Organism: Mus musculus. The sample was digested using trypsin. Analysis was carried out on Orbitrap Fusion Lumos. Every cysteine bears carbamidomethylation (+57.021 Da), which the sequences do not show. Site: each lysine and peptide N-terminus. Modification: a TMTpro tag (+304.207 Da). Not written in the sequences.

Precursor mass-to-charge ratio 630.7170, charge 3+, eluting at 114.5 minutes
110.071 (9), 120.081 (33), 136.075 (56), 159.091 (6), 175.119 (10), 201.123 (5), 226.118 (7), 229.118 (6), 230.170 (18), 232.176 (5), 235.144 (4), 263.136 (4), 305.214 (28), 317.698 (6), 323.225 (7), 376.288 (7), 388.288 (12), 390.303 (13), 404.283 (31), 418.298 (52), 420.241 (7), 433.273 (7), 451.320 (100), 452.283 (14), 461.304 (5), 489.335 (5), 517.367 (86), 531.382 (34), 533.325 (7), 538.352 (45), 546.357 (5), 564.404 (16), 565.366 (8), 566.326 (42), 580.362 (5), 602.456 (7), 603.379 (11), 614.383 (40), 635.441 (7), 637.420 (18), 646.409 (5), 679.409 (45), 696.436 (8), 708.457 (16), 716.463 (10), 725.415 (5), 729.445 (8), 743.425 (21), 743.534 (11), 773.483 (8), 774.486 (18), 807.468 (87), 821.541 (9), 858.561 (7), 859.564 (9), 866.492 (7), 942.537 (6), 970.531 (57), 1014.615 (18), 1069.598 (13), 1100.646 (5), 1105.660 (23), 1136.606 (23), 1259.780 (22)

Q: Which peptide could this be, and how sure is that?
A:
1. FNIQYVLAVSK | very high

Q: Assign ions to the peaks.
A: 451.320 [y1], 807.468 [b4], 970.531 [b5], 136.075 [Imm-Y], 538.352 [y2], 679.409 [b3], 566.326 [b2], 120.081 [Imm-F], 305.214 [intact tag], 637.420 [y3], 708.457 [y4], 452.283 [b1], 1069.598 [b6], 821.541 [y5], 942.537 [a5]

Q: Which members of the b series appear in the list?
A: b1, b2, b3, b4, b5 and b6.

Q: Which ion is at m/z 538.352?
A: The identity of the m/z 538.352 peak is y2: the last 2 residues (SK), charge 1+.

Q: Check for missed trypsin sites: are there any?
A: No missed cleavages.

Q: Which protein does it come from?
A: Periodic tryptophan protein 2 homolog (Pwp2, Q8BU03), residues 868 to 878.